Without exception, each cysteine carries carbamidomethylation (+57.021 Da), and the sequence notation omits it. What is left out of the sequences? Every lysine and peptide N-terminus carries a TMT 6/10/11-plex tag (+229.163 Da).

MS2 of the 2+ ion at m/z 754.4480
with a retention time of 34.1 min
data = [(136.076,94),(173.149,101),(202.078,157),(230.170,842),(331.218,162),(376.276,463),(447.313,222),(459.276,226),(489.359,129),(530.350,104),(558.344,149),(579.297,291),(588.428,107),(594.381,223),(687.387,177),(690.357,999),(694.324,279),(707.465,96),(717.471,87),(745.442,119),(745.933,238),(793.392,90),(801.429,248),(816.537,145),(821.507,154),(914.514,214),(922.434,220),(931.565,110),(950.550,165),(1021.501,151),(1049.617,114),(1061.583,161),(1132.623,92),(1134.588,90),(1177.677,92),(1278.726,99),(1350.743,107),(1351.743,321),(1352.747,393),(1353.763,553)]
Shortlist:
1) TQVENLFAK (confidence 0.99)
PTMs: only the fixed ones
Formula: C63[13C]8H116N14[15N]2O19
Theoretical neutral mass: 1506.8812 Da
Mass error: +0.2 ppm
Bonds covered: 8 of 8
Measured neutral mass: 1506.881 Da
Order not fixed by the main ion series: none
Annotated peaks: 230.17: intact tag, 331.22: b_1, 376.28: y_1, 447.31: y_2, 459.28: b_2, 530.35: a_3, 558.34: b_3, 594.38: y_3, 687.39: b_4, 707.47: y_4, 745.44: precursor-H2O²⁺, 745.93: precursor-NH3²⁺, 801.43: b_5, 821.51: y_5, 914.51: b_6, 950.55: y_6, 1049.62: y_7, 1061.58: b_7, 1132.62: b_8, 1177.68: y_8

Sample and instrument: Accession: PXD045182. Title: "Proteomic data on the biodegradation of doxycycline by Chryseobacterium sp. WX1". In terms of species, the sample is from Chryseobacterium sp. P567. Conditions of this sample: strain: WX1; material: cells; time: 24 h; medium: doxycycline degradation medium. Proteins were digested with trypsin. Fragment spectra were generated by HCD and measured on Orbitrap Exploris 480.